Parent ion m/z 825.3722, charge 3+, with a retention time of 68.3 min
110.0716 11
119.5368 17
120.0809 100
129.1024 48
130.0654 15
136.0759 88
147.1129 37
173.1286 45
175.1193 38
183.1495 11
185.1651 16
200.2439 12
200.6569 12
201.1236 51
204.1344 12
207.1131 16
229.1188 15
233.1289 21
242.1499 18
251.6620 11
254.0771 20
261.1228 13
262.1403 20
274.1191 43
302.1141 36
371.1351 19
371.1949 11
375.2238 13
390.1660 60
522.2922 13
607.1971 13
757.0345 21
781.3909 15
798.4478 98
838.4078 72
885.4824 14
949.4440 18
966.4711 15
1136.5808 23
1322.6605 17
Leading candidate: DWSFPYEYSYGLQGGMAFLDK
Assignment confidence: 0.90
PTMs: none
Molecular formula: C117H156N24O34S
Monoisotopic mass: 2473.0936 Da
Precursor error: +0.5 ppm
Bond coverage: 9 of 20
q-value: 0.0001
Protein: Atlastin-3 (ATL3, Q6DD88)
Taxon: Homo sapiens
Stretches of unproven order: D1-W2, S3-Y10, G11-L12, G15-A17
Peak identities:
147.1129	y1
262.1403	y2
375.2238	y3
522.2922	y4
781.3909	y7
838.4078	y8
966.4711	y9
1136.5808	y11
302.1141	b2
129.1024	y1-H2O
949.4440	y9-NH3
371.1351	b3-H2O
274.1191	a2
201.1236	int LD-CO
229.1188	int LD
233.1289	int PY-CO
242.1499	int LQ
261.1228	int PY
390.1660	int PYE
120.0809	imm. F
136.0759	imm. Y

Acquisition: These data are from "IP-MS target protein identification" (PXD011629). The sample: material: SDS-PAGE gel band of immunoprecipitate; treatment: immunoprecipitation with monoclonal antibody; extract: antibody pull-down, in-gel digest. The proteins underwent trypsin digestion. The method of fragmentation was HCD.